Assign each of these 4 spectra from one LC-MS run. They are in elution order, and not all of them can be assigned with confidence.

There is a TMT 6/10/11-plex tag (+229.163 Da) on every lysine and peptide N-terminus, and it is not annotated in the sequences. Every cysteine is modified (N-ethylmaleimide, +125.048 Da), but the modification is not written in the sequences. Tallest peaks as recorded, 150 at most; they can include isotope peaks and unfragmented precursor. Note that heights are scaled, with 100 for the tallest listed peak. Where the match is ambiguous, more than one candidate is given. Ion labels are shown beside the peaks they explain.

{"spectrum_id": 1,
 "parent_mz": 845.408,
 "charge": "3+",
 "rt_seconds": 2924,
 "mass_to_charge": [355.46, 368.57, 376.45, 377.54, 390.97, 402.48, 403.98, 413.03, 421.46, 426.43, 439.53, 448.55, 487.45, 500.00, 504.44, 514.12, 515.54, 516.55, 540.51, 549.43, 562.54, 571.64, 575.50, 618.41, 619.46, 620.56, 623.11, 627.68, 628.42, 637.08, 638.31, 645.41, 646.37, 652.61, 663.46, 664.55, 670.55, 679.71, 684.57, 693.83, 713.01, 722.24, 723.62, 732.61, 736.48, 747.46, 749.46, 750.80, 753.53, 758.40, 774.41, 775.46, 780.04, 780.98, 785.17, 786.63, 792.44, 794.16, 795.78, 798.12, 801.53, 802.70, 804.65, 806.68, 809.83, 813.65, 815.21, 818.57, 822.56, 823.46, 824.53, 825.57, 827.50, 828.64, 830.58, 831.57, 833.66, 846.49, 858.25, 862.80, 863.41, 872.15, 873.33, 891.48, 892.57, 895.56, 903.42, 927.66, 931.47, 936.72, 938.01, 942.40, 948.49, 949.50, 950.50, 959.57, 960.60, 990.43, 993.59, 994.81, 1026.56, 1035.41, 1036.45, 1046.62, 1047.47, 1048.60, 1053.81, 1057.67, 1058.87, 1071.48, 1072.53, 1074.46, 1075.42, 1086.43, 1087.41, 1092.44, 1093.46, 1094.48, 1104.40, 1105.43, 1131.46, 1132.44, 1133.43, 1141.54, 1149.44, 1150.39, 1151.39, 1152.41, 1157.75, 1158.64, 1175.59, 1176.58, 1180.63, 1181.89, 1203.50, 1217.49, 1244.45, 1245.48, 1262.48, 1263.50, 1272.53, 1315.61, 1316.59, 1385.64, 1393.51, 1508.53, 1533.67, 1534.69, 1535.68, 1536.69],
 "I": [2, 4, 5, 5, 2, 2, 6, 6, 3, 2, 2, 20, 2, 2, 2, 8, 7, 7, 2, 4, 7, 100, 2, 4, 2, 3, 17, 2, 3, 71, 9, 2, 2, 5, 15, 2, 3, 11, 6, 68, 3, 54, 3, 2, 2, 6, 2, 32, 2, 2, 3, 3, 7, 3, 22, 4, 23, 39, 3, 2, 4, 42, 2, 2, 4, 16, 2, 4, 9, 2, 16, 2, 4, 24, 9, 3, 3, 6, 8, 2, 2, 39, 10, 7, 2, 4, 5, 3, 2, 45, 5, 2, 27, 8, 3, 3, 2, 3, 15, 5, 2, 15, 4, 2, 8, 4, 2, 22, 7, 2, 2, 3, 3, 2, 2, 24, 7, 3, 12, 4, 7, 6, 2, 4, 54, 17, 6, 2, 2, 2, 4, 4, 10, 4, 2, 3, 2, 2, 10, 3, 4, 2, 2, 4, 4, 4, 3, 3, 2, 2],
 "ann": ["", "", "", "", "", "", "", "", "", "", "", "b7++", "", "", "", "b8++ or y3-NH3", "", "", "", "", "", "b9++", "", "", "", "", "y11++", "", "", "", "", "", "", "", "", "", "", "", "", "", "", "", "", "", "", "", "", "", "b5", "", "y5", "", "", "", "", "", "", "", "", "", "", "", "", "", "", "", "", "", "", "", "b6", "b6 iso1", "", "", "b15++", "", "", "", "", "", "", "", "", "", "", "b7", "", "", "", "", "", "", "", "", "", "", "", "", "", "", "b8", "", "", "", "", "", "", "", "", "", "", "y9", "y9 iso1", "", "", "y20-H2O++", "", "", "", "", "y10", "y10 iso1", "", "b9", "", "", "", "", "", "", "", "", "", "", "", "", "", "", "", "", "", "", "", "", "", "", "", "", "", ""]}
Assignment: TAIHTAAMDM(ox)LGGSGVENQCR picked at isotope +2 - 98%
Modified residues: oxidation on M10; Calculated mass: 2531.1770 Da; Bond coverage: 10 of 20; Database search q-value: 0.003; Residues the ladder does not order: T1-T5, G13-G15, E17-R21

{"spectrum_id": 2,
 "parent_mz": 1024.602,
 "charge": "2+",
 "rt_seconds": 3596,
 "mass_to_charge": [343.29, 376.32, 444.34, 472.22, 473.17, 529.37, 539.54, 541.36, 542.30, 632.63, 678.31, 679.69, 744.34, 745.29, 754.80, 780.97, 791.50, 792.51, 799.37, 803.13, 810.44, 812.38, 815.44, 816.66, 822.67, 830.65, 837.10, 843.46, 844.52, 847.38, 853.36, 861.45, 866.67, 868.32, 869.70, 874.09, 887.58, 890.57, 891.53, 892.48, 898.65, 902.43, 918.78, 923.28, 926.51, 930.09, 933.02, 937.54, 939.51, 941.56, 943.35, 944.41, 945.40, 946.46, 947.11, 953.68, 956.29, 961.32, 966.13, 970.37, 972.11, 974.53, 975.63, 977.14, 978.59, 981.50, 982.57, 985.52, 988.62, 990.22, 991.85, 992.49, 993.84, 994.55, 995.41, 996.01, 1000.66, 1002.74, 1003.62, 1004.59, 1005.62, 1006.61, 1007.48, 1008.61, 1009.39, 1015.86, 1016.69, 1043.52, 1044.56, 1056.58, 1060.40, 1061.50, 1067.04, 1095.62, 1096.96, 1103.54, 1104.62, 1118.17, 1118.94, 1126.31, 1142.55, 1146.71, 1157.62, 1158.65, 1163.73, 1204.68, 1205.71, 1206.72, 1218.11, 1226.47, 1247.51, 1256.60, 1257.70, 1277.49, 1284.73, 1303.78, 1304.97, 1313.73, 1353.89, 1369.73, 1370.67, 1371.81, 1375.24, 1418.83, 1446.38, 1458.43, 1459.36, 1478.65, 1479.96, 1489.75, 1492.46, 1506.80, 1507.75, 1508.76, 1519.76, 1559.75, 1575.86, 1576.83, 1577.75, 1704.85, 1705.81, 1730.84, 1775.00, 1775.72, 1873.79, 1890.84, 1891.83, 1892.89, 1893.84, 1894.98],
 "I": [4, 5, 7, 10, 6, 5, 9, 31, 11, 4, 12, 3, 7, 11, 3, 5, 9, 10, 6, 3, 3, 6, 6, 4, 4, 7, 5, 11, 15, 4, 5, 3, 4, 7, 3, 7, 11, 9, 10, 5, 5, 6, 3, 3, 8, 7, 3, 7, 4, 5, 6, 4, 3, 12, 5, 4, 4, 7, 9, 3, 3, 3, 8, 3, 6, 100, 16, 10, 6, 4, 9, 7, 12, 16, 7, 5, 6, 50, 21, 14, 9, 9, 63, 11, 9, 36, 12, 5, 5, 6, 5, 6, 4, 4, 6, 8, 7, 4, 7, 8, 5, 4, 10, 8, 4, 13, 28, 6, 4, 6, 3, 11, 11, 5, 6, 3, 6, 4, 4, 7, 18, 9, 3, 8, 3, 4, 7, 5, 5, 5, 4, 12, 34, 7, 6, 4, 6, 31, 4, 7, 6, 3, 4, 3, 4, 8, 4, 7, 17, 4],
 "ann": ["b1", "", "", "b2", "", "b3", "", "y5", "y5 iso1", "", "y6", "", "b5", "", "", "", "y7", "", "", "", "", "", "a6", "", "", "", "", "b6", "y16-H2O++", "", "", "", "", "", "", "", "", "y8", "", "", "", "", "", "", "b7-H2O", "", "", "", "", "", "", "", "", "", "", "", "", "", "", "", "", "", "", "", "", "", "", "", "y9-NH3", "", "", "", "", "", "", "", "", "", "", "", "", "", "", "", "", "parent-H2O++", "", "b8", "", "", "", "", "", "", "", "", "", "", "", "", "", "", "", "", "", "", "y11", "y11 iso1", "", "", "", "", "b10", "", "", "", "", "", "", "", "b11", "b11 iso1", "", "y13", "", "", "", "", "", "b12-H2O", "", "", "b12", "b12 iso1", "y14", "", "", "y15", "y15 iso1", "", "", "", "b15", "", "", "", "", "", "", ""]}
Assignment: LEGTNVTVN(deam)VLHPGIVR - 60%; or LEGTNVTVNVLHPGIVR picked at isotope +1 - 25%
The extra dalton could be deamidation or an isotope peak.

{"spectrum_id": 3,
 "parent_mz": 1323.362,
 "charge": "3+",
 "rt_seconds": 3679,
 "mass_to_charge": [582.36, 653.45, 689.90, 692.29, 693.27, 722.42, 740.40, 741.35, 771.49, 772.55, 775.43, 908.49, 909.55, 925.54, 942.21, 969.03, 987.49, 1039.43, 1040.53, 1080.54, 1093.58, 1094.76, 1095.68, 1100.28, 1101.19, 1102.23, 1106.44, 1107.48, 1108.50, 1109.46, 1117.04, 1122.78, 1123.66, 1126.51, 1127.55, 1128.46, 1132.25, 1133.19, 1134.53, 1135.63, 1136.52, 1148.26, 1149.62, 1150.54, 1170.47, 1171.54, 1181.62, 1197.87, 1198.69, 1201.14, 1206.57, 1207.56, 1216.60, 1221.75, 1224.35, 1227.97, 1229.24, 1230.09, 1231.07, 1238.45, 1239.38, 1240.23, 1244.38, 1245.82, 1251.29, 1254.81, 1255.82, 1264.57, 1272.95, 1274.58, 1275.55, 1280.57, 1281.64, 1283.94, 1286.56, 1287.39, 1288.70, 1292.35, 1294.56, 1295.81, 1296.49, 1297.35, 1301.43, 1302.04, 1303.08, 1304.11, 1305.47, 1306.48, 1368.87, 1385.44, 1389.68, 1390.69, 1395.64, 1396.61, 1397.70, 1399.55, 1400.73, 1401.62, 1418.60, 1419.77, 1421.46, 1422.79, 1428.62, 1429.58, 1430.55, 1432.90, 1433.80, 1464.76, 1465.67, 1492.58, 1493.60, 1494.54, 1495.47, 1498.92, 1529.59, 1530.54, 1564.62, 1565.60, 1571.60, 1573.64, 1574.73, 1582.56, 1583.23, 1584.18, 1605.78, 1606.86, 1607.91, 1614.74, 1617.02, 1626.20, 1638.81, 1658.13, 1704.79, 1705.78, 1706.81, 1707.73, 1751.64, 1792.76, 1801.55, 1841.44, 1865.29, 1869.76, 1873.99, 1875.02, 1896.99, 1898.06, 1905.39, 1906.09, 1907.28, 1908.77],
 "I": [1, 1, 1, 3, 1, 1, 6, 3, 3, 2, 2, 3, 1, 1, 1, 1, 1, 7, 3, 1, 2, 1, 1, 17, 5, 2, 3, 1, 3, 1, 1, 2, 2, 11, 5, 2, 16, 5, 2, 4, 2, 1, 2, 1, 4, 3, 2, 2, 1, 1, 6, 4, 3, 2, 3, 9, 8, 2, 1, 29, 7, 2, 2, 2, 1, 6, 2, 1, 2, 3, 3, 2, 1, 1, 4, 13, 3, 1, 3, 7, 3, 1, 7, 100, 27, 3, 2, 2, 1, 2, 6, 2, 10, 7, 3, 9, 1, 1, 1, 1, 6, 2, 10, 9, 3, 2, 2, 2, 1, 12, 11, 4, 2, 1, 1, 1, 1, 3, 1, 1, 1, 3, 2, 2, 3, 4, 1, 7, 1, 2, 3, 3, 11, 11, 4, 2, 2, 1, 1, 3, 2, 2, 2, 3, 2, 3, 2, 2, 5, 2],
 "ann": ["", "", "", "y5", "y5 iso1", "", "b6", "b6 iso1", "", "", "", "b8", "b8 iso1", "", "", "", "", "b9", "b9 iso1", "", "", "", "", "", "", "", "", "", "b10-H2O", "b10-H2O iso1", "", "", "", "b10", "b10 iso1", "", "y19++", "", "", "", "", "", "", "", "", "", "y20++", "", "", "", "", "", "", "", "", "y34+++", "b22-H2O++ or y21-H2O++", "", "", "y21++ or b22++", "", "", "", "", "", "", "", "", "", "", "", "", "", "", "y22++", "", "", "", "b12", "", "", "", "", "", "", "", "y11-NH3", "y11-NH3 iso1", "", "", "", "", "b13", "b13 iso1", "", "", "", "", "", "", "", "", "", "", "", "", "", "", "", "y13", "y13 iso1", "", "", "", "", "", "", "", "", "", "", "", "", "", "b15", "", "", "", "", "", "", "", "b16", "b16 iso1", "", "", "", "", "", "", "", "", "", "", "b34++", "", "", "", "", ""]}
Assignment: GPPTASPAMSPATPLVPGATSKP(ox)GPAPYAMPEYQR picked at isotope +1 - 40%; or GPPTASPAMSPATPLVP(ox)GATSKPGPAPYAMPEYQR picked at isotope +1 - 25%; or GPPTASPAMSPATPLVPGATSKPGPAPYAM(ox)PEYQR picked at isotope +1 - 20%; or GPPTASPAMSPATPLVPGATSKPGPAP(ox)YAMPEYQR picked at isotope +1 - 5%
These differ only in where the modification sits.

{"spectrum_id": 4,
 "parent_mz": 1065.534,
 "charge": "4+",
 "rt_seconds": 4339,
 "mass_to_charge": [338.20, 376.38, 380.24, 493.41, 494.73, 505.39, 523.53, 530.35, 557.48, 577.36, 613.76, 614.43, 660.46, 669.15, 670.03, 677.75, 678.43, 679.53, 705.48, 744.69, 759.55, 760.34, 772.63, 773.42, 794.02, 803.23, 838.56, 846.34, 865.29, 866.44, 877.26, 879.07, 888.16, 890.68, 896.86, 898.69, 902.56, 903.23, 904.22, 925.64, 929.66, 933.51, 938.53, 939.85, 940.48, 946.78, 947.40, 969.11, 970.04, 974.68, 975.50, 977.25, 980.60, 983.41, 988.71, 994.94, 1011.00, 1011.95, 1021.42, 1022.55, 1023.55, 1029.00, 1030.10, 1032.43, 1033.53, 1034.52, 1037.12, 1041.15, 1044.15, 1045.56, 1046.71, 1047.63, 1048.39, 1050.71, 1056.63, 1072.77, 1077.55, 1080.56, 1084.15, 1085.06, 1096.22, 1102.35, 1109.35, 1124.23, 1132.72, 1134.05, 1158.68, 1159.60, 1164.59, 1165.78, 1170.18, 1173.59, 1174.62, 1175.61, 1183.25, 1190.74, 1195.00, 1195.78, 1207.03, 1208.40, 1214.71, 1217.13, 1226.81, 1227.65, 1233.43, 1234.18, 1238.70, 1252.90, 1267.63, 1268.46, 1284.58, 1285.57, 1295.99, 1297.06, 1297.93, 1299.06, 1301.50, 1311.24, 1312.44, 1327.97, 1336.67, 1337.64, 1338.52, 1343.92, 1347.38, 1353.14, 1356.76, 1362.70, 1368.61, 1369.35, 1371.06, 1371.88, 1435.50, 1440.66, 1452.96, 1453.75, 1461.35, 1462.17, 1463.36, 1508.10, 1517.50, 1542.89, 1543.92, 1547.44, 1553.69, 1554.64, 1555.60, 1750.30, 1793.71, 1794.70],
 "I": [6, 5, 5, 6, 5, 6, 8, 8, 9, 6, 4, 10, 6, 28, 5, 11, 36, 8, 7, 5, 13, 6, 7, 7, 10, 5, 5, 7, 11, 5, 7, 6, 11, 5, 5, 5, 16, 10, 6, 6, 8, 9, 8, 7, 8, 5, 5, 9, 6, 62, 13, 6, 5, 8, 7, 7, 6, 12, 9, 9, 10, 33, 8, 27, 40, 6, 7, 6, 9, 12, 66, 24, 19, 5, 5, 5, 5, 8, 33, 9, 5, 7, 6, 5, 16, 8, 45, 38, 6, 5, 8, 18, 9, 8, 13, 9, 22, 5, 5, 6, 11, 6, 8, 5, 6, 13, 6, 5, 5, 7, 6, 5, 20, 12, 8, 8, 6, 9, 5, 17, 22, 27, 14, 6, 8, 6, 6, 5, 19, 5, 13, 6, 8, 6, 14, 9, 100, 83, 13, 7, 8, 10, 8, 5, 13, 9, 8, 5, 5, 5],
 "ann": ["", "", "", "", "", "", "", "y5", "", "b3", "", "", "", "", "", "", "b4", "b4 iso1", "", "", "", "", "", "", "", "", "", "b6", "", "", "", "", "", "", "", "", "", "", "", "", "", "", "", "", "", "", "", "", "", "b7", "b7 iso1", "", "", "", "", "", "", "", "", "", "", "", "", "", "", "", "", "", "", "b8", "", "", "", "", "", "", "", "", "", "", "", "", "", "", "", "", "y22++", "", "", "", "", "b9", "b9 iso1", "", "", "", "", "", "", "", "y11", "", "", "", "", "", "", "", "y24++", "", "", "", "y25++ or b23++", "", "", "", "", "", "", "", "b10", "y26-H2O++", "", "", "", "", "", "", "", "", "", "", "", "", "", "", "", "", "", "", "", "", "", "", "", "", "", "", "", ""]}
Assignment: AIYTPAQAQYPMTGFAPQAGLPSHSVQVADHFDGNSPR picked at isotope +3 - 55%; or AIYTPAQAQYPMTGFAPQAGLPSHSVQ(deam)VADHFDGNSPR picked at isotope +2 - 25%
The extra dalton could be deamidation or an isotope peak.

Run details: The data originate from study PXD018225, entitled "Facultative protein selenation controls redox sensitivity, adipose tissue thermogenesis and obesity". This one is from Mus musculus. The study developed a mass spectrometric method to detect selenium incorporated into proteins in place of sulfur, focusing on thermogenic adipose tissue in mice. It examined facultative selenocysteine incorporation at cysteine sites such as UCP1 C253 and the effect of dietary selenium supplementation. Tissue homogenized with TCEP and iodoacetamide or NEM alkylation, LysC/trypsin digestion, C18 SPE; nanoLC C18 180 min gradient, data-dependent MS/MS on Orbitrap (Fusion/Velos), some experiments with TMT SPS-MS3 quantitation. Proteins were digested with trypsin. Spectra were recorded on LTQ Orbitrap Velos using CID fragmentation. The fragment scans are low resolution (about ±0.5 m/z).